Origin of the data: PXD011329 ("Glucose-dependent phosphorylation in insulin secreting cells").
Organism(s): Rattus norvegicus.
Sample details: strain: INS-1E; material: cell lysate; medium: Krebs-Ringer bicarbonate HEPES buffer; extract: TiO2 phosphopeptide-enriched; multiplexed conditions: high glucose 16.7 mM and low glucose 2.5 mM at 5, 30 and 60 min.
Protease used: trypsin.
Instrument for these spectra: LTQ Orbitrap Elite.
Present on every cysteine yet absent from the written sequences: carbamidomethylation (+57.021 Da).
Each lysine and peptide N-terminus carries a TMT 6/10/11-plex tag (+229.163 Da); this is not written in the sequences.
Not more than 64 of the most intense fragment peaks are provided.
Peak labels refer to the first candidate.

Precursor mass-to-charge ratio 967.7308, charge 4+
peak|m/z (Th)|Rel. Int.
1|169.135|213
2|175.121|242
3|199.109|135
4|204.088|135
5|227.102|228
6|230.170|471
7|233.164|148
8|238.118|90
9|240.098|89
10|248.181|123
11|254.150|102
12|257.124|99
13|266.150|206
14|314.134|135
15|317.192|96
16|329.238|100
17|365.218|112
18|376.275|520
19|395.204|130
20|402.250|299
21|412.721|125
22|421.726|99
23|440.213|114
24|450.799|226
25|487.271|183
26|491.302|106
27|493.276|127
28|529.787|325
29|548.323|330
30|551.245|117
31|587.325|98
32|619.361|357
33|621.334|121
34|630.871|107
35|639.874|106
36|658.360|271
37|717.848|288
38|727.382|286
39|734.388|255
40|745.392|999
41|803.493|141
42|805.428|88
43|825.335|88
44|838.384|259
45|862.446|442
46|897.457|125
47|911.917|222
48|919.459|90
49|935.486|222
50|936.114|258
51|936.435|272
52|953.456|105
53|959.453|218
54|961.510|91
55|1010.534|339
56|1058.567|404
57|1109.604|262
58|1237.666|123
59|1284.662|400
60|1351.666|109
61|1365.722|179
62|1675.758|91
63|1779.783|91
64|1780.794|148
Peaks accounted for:
m/z 199.11: int PT
m/z 227.10: int PE
m/z 230.17: cleaved tag
m/z 254.15: int PVG
m/z 257.12: int QQ
m/z 266.15: y3-NH3++
m/z 314.13: int PTD
m/z 329.24: b1
m/z 365.22: int PPAV
m/z 376.28: y1
m/z 440.21: int PVGAD
m/z 491.30: y2
m/z 493.28: int PPAVQ
m/z 529.79: y9++
m/z 548.32: y3
m/z 587.33: b3
m/z 619.36: y4
m/z 621.33: int PPAVQQ
m/z 658.36: b4
m/z 727.38: b5-H2O
m/z 734.39: y5
m/z 745.39: b5
m/z 805.43: y6
m/z 862.45: y7
m/z 961.51: y8
m/z 1010.53: b8
m/z 1058.57: y9
m/z 1109.60: b9
m/z 1237.67: b10
m/z 1284.66: y11
m/z 1365.72: b11
Leading candidate: VEEASPPAVQQPTDPAS(ph)PTVATTPEPVGADAGDK
Confidence: 65%
Alternative assignments: VEEASPPAVQQPTDPASPTVATT(ph)PEPVGADAGDK (confidence 15%); VEEASPPAVQQPT(ph)DPASPTVATTPEPVGADAGDK (confidence 5%); VEEASPPAVQQPTDPASPT(ph)VATTPEPVGADAGDK (confidence 5%)
Protein match: DNA (cytosine-5)-methyltransferase 3A (Dnmt3a, Q1LZ53)